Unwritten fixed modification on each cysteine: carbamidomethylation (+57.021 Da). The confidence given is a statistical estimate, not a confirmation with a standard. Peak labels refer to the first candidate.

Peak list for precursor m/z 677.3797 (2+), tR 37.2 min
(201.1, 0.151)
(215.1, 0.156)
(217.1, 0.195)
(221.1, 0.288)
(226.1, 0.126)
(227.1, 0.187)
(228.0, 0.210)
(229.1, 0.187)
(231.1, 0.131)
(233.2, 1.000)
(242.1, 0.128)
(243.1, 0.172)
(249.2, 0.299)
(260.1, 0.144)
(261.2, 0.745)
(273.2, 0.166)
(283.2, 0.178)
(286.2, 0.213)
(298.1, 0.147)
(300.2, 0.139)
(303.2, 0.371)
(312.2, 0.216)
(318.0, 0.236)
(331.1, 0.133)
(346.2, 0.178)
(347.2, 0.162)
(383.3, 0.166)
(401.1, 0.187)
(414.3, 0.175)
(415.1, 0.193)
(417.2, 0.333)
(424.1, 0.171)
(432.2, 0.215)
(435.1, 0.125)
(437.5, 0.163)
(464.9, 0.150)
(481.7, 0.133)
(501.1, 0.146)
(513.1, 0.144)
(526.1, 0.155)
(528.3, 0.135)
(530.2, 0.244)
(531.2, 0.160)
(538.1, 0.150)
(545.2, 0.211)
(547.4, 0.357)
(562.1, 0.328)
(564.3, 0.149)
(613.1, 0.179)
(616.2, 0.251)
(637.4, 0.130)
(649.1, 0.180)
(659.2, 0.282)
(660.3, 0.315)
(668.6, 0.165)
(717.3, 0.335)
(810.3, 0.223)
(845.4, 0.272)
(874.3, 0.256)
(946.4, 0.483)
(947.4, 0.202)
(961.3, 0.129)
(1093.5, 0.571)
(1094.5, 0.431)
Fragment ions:
303.2,y2+
432.2,y3+
545.2,y4+
616.2,y5+
717.3,y6+
845.4,y7+
946.4,y8+
1093.5,y9+
547.4,y9++
261.2,b2+
637.4,b5+
286.2,y2-NH3+
243.1,b2-H2O+
233.2,a2+
668.6,parent-H2O++
947.4,y8+ isotope
1094.5,y9+ isotope
Possible sequences:
1) FIFTQTALEKR (0.99)
Modifications: none
Molecular formula: C63H100N16O17
Calculated monoisotopic mass: 1352.7452 Da
Share of listed intensity explained: 41%
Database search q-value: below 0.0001
Taxon: Bacillus subtilis
Neutral mass: 1352.745 Da
Residues whose order the peaks leave open: F1-I2, K10-R11

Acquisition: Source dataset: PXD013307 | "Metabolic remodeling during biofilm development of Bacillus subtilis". Sample origin: Bacillus subtilis subsp. subtilis NCIB 3610 = ATCC 6051 = DSM 10. Experimental condition: strain: NCIB 3610; material: pellicle biofilm cells; time: 28 h. Protein cleavage by trypsin. Fragmentation used: HCD. Fragment masses are of low resolution, good to about 0.5 m/z.